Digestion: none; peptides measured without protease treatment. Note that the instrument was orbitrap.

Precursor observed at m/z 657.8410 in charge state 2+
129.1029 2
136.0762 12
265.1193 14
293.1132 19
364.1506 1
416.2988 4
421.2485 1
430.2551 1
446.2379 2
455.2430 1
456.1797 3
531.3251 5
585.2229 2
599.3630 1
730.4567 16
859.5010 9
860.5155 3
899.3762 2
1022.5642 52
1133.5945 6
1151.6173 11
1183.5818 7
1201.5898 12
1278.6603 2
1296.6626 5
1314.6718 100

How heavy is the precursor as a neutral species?
Subtract 1.00728 from the m/z and multiply the result by 2: 1313.667 Da.

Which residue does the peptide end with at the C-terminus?
Residue: leucine or isoleucine (L/I).

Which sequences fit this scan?
YEYEAKDRKI
Chance of being right: 0.99
Also possible: -

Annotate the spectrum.
Y immonium = 136.08, a2 = 265.12, b2 = 293.11, int. YEA = 364.15, y3 = 416.30, y7-H2O^2 = 421.25, y7^2 = 430.26, b3 = 456.18, y4 = 531.33, b4 = 585.22, y6 = 730.46, y7 = 859.50, b7 = 899.38, y8 = 1022.56, y9-H2O = 1133.59, y9 = 1151.62, b9 = 1183.58, prec = 1314.67

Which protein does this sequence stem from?
Rho GTPase-activating protein 12 (ARHGAP12, Q8IWW6), residues 23 to 32.